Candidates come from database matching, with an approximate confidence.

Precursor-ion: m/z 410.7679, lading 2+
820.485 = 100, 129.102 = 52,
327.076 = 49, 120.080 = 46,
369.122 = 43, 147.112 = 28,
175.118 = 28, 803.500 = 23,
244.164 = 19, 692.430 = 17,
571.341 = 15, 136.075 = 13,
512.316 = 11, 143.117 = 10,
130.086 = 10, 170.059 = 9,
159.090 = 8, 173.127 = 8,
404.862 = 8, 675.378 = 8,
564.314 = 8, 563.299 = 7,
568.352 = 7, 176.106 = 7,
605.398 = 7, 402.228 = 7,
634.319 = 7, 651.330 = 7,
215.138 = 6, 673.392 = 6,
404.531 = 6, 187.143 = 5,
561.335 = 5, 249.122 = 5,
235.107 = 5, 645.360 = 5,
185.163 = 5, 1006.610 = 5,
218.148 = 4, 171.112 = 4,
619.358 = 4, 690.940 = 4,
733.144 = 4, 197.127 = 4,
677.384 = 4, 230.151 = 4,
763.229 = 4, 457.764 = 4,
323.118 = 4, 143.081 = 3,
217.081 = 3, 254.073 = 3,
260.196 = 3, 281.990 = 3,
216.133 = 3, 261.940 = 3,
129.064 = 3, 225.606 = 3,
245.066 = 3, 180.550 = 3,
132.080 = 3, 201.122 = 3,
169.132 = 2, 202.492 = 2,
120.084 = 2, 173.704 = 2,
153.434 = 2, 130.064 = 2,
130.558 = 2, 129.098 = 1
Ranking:
  KSFVVLK, more likely than not
Measured neutral mass: 819.521 Da
Ion assignments: 147.112 y(1), 260.196 y(2), 605.398 y(5), 692.430 y(6), 216.133 b(2), 561.335 b(5), 129.102 y(1)-H2O, 130.086 y(1)-NH3, 120.080 Imm-F

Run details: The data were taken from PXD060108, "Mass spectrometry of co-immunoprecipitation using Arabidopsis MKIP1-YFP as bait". The sample originates from Arabidopsis thaliana. Experimental condition: strain: Col-0; extract: anti-YFP co-immunoprecipitate. Proteins were digested with trypsin. Mass spectrometer used: Q Exactive. Processing: isotope clusters collapsed and converted to charge 1; other peaks left as measured.